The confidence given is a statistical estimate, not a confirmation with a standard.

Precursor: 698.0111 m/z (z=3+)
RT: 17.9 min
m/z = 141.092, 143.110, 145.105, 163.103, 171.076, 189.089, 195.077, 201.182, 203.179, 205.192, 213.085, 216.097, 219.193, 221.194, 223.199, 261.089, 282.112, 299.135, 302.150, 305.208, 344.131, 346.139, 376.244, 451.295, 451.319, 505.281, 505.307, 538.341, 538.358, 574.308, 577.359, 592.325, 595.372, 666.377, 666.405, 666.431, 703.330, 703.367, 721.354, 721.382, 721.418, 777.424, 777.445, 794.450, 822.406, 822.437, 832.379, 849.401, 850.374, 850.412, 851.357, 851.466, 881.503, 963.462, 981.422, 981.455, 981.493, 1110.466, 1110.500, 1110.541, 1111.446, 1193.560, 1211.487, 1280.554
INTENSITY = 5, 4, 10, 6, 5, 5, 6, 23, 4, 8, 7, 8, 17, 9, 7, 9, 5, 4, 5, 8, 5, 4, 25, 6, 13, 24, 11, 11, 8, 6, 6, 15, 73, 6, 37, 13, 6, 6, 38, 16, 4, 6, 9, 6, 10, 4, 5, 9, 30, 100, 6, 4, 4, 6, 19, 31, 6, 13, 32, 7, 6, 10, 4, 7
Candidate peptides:
  [+304.2054]-AESEEMETSQAGSK[+304.2054] (99%)
Modifications: an iTRAQ 8-plex tag on the N-terminus and an iTRAQ 8-plex tag on K14
Elemental formula: C71[13C]14H142N22[15N]2O34S
Mass error: -6.5 ppm
Explained intensity: 57%
Protein match: Heat shock 70 kDa protein 4 (HSPA4, A0ABI7ZTF3)
Location: 562-575
Organism: Felis catus
Measured neutral mass: 2091.011 Da
Matched peaks:
m/z 171.08: int. TS-H2O
m/z 189.09: int. TS
m/z 216.10: int. SQ
m/z 261.09: int. EM
m/z 376.24: b1
m/z 451.32: y1
m/z 538.36: y2
m/z 574.31: b3-H2O
m/z 577.36: y3-H2O
m/z 592.33: b3
m/z 595.37: y3
m/z 666.41: y4
m/z 703.37: b4-H2O
m/z 721.35: b4
m/z 777.45: y5-NH3
m/z 850.37: y13-NH3^2
m/z 850.41: b5
m/z 881.50: y6
m/z 981.46: b6
m/z 1110.50: b7
m/z 1280.55: b9-H2O

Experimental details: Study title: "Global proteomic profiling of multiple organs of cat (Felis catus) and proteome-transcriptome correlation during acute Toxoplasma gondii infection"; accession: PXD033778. Material from Felis catus was analysed. The sample: time: 7 days post-infection. The digesting enzyme was trypsin. Data were collected on TripleTOF 5600.